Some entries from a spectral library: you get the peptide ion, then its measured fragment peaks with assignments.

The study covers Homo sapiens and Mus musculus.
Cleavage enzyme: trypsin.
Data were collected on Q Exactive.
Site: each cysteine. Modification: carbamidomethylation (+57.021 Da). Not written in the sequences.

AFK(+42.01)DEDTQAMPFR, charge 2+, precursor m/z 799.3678
120.074	4	?
126.091	34	imm K(ac)-NH3
143.118	5	imm K(ac)
175.119	11	y1
191.118	16	a2
217.134	2	?
219.113	8	b2
236.139	7	?
240.135	1	?
268.129	2	?
286.139	19	int K(+42.01)D
301.153	2	int TQA
318.181	5	int FK(+42.01)
322.188	2	y2
345.224	3	?
346.176	3	?
389.218	23	b3
401.229	2	y3-H2O
402.214	8	y3-NH3
415.182	5	int K(+42.01)DE
419.240	100	y3
433.208	5	int FK(+42.01)D
504.251	4	?
530.208	6	int K(+42.01)DED
550.281	26	y4
621.318	22	y5
660.244	2	?
732.353	2	y6-NH3
748.311	1	b6
749.379	13	y6
830.354	1	?
850.424	29	y7
965.451	26	y8
1030.440	1	b9-H2O
1048.458	3	b9
1076.491	4	y9-H2O
1094.497	26	y9
1191.507	3	y10-H2O
1209.523	80	y10
1379.631	18	y11
ID confidence: highly likely, 90%